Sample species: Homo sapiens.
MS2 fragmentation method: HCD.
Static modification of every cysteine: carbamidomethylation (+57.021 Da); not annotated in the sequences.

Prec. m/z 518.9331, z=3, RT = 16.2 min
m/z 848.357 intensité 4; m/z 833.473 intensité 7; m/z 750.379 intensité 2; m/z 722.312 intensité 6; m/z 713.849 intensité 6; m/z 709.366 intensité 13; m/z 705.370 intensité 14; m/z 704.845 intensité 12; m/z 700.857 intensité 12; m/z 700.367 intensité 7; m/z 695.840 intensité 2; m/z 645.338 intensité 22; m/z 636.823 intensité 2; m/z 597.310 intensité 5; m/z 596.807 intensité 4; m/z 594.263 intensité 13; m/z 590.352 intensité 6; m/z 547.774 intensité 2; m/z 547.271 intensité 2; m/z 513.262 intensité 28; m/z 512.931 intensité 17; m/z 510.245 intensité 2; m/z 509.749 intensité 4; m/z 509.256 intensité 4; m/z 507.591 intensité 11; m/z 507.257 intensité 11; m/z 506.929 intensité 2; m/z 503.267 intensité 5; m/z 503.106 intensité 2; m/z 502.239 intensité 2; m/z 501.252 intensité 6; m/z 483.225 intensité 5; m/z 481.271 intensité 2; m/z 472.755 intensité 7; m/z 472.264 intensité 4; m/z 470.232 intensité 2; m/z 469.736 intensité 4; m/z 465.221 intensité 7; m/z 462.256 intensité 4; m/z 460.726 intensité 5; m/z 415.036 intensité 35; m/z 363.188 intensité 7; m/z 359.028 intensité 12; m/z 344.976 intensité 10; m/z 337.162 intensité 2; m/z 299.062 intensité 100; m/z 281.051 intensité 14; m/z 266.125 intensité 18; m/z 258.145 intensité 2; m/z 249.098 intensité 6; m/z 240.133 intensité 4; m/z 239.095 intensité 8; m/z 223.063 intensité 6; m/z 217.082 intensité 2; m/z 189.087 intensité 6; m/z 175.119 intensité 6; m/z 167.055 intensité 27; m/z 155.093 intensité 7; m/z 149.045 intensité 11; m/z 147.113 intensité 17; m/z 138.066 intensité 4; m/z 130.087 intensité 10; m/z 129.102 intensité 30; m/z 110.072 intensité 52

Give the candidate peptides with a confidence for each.
#1 HQAQEQKDKVSEK, probability 99%

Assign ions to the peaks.
immonium H 110.072, y1-H2O+ 129.102, y1-NH3+ 130.087, y1+ 147.113, SE-CO internal 189.087, SE internal 217.082, b2-NH3+ 249.098, y2-H2O+ 258.145, b2+ 266.125, b3+ 337.162, y3+ 363.188, y4+ 462.256, b4+ 465.221, y8-H2O++ 472.264, y8-NH3++ 472.755, y8++ 481.271, b8++ 483.225, parent-H2O+++ 512.931, parent-NH3+++ 513.262, b9++ 547.271, b9++ 13C 547.774, y5+ 590.352, b5+ 594.263, b10++ 596.807, b10++ 13C 597.310, y11-NH3++ 636.823, y11++ 645.338, b12-H2O++ 695.840, y12-H2O++ 700.367, y12-NH3++ 700.857, b12++ 704.845, y12++ 709.366, y7+ 833.473